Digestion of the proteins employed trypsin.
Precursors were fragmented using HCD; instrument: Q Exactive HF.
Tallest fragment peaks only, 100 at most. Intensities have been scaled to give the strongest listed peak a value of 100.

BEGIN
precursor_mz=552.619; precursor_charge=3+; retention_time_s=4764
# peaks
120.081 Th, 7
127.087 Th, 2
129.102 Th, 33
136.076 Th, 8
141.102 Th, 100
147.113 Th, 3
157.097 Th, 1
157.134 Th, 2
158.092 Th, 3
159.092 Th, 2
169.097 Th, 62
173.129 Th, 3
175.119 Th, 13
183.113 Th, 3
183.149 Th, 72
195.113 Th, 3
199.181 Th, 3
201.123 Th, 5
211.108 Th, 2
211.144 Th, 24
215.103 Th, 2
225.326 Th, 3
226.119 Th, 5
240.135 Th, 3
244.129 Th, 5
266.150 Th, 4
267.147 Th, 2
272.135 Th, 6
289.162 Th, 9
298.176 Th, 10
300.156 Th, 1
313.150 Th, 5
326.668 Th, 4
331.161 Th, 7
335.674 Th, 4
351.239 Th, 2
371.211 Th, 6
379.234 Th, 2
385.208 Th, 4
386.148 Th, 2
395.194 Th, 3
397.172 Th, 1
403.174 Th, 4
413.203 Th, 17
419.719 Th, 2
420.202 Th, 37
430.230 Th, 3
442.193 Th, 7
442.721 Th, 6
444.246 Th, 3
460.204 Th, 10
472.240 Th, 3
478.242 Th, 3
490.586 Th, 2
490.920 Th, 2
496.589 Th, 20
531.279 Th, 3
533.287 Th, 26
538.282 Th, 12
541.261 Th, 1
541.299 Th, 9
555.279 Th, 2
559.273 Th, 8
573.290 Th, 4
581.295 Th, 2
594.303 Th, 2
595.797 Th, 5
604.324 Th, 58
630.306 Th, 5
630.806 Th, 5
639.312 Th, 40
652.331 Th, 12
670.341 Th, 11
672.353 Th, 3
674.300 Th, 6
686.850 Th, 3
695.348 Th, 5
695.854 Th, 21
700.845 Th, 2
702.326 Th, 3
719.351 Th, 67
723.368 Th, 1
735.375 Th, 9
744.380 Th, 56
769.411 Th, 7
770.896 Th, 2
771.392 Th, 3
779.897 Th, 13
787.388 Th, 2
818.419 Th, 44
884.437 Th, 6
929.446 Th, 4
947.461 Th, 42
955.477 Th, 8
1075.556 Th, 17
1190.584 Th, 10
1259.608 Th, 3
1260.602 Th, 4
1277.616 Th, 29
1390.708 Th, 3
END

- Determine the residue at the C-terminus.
  R, arginine.

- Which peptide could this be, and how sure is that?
  PAPISDKEVDAIMNR
How sure: very high, 99%
Not ruled out: -

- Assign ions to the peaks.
  141.102 (a2) | 183.149 (PI-CO internal) | 719.351 (y6) | 169.097 (b2) | 604.324 (y5) | 744.380 (y13²⁺) | 818.419 (y7) | 947.461 (y8) | 639.312 (y11²⁺) | 420.202 (y3) | 1277.616 (y11) | 533.287 (y4) | 211.144 (PI internal) | 695.854 (y12²⁺) | 496.589 (y13³⁺) | 1075.556 (y9) | 413.203 (PISD internal) | 175.119 (y1) | 779.897 (y14²⁺) | 538.282 (y9²⁺) | 670.341 (PISDKE internal) | 298.176 (PIS internal) | 460.204 (SDKE internal) | 1190.584 (y10) | 541.299 (PISDK internal) | 735.375 (y13-H2O²⁺) | 289.162 (y2) | 331.161 (SDK internal) | 272.135 (y2-NH3) | 630.806 (y11-H2O²⁺+i) | 630.306 (y11-H2O²⁺) | 595.797 (y10²⁺) | 201.123 (IS internal) | 244.129 (DK internal) | 313.150 (SDK-H2O internal) | 929.446 (y8-H2O) | 266.150 (b3) | 403.174 (y3-NH3) | 1260.602 (y11-H2O+i) | 686.850 (y12-H2O²⁺) | 1390.708 (y12) | 1259.608 (y11-H2O) | 173.129 (IS-CO internal) | 158.092 (y1-NH3) | 444.246 (ISDK internal) | 472.240 (DKEV internal) | 771.392 (y14-NH3²⁺) | 183.113 (IS-H2O internal) | 702.326 (y6-NH3) | 267.147 (y4²⁺) | 351.239 (a4) | 419.719 (b8²⁺) | 770.896 (y14-H2O²⁺) | 581.295 (b6) | 379.234 (b4) | 215.103 (VD internal) | 300.156 (DAI internal)